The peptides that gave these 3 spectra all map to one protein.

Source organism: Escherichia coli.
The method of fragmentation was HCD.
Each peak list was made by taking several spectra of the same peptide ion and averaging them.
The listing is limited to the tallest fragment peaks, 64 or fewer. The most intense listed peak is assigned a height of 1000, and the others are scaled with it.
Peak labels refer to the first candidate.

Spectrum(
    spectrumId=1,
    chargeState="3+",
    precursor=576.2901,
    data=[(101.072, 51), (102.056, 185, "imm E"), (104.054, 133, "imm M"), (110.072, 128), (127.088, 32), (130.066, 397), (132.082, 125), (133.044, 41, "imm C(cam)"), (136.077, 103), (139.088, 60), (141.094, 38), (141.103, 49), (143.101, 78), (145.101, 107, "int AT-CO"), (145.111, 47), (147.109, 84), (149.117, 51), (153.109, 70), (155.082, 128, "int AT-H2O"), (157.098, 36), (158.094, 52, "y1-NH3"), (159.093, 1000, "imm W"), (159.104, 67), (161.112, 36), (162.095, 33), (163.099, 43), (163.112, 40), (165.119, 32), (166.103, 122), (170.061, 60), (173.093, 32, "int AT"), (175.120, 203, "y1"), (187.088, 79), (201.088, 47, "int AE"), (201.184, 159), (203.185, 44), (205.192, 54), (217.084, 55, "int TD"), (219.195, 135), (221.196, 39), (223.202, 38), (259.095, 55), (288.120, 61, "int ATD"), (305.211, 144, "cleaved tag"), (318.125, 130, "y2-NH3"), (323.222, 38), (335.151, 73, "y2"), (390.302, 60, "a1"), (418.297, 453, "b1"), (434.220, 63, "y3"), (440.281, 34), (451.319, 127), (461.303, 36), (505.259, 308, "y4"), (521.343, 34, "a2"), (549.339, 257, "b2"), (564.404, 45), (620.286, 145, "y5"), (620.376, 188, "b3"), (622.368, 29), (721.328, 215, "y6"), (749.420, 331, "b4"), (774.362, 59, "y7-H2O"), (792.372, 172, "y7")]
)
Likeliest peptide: (itraq8)-LMAEWATDAVC(cam)R (0.99)

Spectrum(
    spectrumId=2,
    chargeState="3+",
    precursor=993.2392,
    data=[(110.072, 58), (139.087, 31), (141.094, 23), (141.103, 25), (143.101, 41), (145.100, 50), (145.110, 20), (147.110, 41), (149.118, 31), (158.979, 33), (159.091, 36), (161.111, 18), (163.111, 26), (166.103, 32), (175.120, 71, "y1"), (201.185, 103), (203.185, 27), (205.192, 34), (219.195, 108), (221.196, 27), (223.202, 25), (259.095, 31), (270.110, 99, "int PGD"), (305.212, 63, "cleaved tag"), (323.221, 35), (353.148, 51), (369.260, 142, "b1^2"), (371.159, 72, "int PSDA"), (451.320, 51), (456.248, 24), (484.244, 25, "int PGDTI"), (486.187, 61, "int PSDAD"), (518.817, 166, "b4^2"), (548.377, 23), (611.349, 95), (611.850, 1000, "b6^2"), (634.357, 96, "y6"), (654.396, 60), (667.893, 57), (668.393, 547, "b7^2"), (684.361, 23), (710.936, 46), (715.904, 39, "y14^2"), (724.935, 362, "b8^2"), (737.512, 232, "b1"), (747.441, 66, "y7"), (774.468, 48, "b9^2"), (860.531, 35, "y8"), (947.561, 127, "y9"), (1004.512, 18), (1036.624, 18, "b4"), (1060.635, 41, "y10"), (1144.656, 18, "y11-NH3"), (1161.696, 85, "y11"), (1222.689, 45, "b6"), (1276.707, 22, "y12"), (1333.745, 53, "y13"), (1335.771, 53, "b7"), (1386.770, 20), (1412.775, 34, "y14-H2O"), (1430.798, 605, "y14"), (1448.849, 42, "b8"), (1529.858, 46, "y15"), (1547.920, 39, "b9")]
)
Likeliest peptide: (itraq8)-K(itraq8)PSDADILVPGDTISLIGTTSLR (0.99)

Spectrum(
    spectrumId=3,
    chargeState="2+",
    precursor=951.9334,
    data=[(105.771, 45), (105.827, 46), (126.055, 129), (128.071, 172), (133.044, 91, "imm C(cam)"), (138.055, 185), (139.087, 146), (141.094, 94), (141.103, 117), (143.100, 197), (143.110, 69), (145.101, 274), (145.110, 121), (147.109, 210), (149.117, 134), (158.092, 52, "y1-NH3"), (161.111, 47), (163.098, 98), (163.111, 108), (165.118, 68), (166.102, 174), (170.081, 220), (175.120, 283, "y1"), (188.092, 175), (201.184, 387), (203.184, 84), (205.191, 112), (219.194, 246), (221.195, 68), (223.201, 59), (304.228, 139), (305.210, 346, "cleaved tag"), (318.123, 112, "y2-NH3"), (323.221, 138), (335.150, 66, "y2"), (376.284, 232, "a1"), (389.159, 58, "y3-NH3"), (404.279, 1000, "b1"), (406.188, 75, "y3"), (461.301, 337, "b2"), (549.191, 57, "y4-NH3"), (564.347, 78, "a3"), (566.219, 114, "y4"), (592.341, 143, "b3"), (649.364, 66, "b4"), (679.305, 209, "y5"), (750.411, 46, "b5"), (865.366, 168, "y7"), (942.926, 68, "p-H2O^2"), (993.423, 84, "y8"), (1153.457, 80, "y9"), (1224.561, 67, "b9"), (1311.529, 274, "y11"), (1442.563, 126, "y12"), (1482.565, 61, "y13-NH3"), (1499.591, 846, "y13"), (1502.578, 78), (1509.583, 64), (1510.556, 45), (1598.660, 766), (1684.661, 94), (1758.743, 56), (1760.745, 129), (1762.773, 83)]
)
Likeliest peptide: (itraq8)-VGMGTC(cam)QGELC(cam)AC(cam)R (0.99)

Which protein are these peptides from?
Anaerobic glycerol-3-phosphate dehydrogenase subunit A (glpA, P0A9C0).

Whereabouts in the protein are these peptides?
KPSDADILVPGDTISLIGTTSLR (250-272), LMAEWATDAVCR (360-371), VGMGTCQGELCACR (465-478).

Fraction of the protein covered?
Residues covered: 49; residues in the protein: 542; coverage: 9%.